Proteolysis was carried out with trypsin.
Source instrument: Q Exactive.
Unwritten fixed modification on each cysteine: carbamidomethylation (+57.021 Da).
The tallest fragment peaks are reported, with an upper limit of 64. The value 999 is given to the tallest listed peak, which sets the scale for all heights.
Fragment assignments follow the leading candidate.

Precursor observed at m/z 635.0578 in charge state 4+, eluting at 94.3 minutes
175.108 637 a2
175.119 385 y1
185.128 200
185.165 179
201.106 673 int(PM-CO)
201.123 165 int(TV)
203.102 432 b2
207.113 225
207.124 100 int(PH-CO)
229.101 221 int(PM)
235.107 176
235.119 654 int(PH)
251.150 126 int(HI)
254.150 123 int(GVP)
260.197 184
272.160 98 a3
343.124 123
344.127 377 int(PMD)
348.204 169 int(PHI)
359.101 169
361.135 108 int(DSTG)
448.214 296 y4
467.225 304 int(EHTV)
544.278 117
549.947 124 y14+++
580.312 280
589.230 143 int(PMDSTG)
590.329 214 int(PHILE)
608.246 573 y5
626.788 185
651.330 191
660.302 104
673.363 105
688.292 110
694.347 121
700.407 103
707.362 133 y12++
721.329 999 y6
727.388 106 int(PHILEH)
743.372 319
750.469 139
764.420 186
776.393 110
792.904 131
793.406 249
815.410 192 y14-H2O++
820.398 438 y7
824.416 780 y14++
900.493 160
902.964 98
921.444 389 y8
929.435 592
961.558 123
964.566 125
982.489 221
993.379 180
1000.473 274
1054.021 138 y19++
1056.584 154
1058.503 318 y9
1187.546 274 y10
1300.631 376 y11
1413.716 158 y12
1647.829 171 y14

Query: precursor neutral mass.
Taking the proton mass 1.00728 off the m/z and then multiplying by 4 gives 2536.202 Da.

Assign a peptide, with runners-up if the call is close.
TTPMDSTGVPHILEHTVLCGSER
Match confidence: firm

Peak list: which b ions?
b2.

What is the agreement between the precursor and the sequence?
The theoretical value, m/z 635.0585, yields a relative error of -1.1 ppm.